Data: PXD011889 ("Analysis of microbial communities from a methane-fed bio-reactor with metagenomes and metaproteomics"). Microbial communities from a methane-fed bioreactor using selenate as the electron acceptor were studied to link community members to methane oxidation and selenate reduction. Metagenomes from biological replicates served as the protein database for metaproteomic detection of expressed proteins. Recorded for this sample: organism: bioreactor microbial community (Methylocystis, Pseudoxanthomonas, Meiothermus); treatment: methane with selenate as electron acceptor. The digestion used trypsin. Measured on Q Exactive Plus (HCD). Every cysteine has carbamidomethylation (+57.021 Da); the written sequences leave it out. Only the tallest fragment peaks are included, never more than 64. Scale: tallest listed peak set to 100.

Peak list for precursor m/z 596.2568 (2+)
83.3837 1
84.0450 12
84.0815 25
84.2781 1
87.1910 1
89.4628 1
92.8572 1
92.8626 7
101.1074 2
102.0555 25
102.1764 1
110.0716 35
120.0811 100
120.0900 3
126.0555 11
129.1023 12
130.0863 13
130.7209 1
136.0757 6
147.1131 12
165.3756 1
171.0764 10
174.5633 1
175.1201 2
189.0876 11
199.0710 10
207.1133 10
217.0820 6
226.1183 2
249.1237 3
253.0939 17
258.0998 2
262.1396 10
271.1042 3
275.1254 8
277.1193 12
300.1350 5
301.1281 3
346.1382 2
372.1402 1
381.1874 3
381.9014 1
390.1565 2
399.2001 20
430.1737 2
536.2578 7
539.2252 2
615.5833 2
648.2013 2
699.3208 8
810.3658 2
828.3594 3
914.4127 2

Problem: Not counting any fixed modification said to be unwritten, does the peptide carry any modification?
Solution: No modifications to list.

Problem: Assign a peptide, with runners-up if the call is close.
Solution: ESFEYHHDK 0.99

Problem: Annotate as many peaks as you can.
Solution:
* 84.0450 = E-H2O immonium
* 84.0815 = K-NH3 immonium
* 101.1074 = K immonium
* 102.0555 = a1
* 110.0716 = H immonium
* 120.0811 = F immonium
* 129.1023 = y1-H2O
* 130.0863 = y1-NH3
* 136.0757 = Y immonium
* 147.1131 = y1
* 189.0876 = a2
* 199.0710 = b2-H2O
* 217.0820 = b2
* 249.1237 = int FE-CO
* 253.0939 = int HD
* 262.1396 = y2
* 275.1254 = int HH
* 277.1193 = int FE
* 301.1281 = int YH
* 346.1382 = b3-H2O
* 381.1874 = y3-H2O
* 399.2001 = y3
* 430.1737 = int EYH
* 536.2578 = y4
* 699.3208 = y5
* 828.3594 = y6

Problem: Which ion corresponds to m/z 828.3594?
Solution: That's y6 at m/z 828.3594, in other words the last 6 residues (EYHHDK), charge 1+.

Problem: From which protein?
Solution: Superoxide dismutase (sodF, A0A9W6GV72, Methylocystis echinoides), residues 22 to 30 (shared; other genes: 1).